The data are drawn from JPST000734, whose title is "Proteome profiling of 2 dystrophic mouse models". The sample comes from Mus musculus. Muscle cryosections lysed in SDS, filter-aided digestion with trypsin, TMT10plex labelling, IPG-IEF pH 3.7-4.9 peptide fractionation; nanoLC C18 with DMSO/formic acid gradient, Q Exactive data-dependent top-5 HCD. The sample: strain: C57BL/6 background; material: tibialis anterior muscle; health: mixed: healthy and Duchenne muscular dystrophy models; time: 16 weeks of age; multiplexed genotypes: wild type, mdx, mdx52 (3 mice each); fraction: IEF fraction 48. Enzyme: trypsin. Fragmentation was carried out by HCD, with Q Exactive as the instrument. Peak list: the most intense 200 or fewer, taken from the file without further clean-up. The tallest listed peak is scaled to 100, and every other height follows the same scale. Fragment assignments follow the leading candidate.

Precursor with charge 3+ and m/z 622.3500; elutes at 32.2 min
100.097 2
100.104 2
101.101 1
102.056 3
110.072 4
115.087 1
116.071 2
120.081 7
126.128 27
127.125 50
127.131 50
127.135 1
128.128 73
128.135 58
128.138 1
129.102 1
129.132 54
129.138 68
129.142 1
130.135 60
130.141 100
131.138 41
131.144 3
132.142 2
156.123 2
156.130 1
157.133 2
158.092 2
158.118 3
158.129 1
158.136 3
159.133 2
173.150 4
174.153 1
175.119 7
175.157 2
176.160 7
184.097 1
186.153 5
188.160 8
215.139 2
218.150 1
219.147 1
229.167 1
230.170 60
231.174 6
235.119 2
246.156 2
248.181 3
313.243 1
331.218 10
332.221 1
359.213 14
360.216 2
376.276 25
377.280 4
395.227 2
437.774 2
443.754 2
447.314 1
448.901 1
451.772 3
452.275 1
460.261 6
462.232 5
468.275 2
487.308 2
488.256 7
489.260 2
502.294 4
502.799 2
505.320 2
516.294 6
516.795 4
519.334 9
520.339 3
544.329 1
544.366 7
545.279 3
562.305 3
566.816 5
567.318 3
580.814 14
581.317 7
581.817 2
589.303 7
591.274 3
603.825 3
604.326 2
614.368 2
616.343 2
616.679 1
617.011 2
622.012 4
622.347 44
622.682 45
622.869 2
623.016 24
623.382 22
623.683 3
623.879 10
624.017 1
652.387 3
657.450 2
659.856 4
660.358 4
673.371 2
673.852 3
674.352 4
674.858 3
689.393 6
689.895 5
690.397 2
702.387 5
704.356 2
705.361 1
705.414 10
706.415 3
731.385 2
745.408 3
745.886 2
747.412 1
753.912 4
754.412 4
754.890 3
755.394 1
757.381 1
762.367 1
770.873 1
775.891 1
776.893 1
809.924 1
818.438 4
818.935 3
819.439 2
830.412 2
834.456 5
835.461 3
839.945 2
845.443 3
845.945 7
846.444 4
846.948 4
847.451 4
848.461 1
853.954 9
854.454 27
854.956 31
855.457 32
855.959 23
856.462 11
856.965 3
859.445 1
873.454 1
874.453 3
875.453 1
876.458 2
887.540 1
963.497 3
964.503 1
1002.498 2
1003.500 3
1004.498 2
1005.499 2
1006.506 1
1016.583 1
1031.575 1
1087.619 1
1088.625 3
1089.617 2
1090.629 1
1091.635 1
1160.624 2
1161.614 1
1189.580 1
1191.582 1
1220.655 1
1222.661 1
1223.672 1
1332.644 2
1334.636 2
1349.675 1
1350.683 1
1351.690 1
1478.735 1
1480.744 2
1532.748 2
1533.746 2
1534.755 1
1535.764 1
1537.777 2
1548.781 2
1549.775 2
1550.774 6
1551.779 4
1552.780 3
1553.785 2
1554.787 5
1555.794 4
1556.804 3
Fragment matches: 102.06: immonium E | 126.13: tag reporter | 127.13: tag reporter | 127.13: tag reporter | 127.14: tag reporter | 128.13: tag reporter | 128.14: tag reporter | 128.14: tag reporter | 129.13: tag reporter | 129.14: tag reporter | 129.14: tag reporter | 130.14: tag reporter | 130.14: tag reporter | 131.14: tag reporter | 131.14: tag reporter | 132.14: tag reporter isotope | 230.17: cleaved tag | 231.17: cleaved tag isotope | 331.22: a1 | 332.22: a1 isotope | 359.21: b1 | 360.22: b1 isotope | 376.28: y1 | 377.28: y1 isotope | 451.77: b4²⁺ | 452.28: b4²⁺ isotope | 460.26: a2 | 488.26: b2 | 489.26: b2 isotope | 516.29: b5²⁺ | 516.80: b5²⁺ isotope | 519.33: y2 | 520.34: y2 isotope | 544.33: int EGK(tmt) | 545.28: b3 | 580.81: b6²⁺ | 581.32: b6²⁺ isotope | 581.82: b6²⁺ 2nd isotope | 616.34: parent-H2O³⁺ | 616.68: parent-H2O³⁺ isotope | 617.01: parent-H2O³⁺ 2nd isotope | 622.35: parent³⁺ | 622.68: parent³⁺ isotope | 623.02: parent³⁺ 2nd isotope | 673.37: int EGK(tmt)E | 673.85: b7²⁺ | 674.35: b7²⁺ isotope | 674.86: b7²⁺ 2nd isotope | 689.39: y7²⁺ | 689.90: y7²⁺ isotope | 690.40: y7²⁺ 2nd isotope | 705.41: y3 | 706.42: y3 isotope | 745.41: y8-NH3²⁺ | 753.91: y8²⁺ | 754.41: y8²⁺ isotope | 834.46: y4 | 835.46: y4 isotope | 963.50: y5 | 964.50: y5 isotope | 1031.58: b5 | 1160.62: b6
Matches:
  (tmt)-EEGK(tmt)EEWE(me)K(tmt) (prob. 90%)
Formula: C75[13C]12H136N15[15N]3O26; Bond coverage: 8 of 8; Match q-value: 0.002; From protein: Titin (Ttn, A2ASS6); Location: 18250-18258; Organism: Mus musculus; Observed mass: 1864.028 Da; Order not shown by the fragments: none